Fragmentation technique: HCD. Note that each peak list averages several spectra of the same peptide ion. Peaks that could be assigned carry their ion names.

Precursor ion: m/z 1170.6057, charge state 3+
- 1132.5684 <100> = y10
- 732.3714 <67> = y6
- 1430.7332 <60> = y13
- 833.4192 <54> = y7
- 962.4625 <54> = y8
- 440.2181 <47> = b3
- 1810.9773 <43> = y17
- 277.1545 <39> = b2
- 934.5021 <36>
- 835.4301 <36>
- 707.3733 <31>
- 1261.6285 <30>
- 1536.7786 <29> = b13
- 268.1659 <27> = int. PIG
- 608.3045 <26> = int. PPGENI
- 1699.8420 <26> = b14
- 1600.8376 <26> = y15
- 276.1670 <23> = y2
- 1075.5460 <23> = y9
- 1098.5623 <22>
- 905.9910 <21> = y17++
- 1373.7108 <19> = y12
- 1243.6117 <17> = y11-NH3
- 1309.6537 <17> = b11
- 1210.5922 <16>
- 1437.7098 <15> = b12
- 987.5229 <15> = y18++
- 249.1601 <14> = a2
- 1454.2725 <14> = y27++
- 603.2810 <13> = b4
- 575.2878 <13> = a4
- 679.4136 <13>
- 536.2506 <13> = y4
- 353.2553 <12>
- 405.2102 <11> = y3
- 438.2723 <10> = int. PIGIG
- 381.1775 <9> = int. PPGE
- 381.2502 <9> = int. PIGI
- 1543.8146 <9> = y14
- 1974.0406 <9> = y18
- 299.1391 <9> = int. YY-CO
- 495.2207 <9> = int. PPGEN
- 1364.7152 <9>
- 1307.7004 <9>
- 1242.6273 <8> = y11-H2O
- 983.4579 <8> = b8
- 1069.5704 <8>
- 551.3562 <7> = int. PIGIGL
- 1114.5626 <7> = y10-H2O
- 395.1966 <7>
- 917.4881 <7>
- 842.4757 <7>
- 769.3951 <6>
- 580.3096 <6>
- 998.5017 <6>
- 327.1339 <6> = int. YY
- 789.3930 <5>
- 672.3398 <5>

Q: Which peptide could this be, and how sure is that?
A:
1. LYYYPPGENIVQVYPIGIGLQGLETPVMETR [0.99]

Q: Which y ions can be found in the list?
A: y2, y3, y4, y6, y7, y8, y9, y10, y12, y13, y14, y15, y17, y18 and y27.

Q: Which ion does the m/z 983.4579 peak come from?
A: The ion b8 accounts for m/z 983.4579: the first 8 residues (LYYYPPGE), charge 1+.

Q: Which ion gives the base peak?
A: Ion y10 is the peak at m/z 1132.5684: the last 10 residues (GLETPVMETR), charge 1+.

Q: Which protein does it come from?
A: Probable L,D-transpeptidase YnhG (ynhG, P76193), residues 107 to 137.